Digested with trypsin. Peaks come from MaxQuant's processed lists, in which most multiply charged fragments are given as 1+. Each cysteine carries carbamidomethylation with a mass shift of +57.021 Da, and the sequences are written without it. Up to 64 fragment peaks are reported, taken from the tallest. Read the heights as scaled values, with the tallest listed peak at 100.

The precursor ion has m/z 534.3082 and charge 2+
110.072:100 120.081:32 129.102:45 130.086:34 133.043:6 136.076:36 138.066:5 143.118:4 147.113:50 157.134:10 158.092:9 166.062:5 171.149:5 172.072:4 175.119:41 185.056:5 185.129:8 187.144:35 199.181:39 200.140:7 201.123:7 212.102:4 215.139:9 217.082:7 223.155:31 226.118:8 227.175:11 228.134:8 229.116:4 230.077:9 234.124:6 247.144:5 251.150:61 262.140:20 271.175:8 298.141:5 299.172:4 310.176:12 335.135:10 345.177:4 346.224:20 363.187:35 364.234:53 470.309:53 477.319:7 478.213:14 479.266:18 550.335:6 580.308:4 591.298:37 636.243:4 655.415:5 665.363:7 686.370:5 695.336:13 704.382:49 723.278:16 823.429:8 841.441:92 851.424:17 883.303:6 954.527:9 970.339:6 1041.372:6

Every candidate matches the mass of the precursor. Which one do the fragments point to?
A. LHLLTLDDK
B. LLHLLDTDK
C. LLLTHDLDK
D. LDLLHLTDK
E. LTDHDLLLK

B

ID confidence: firm, 99%
What each peak is:
110.072: imm. H
841.441: y7
251.150: LH internal
364.234: b3
147.113: y1
704.382: y6
129.102: y1-H2O
199.181: a2
591.298: y5
363.187: y3
130.086: y1-NH3
223.155: LH-CO internal
346.224: b3-H2O
262.140: y2
478.213: y4
227.175: b2
954.527: y8
823.429: y7-H2O
477.319: b4
201.123: LD-CO internal
217.082: DT internal
686.370: y6-H2O
345.177: y3-H2O
229.116: LD internal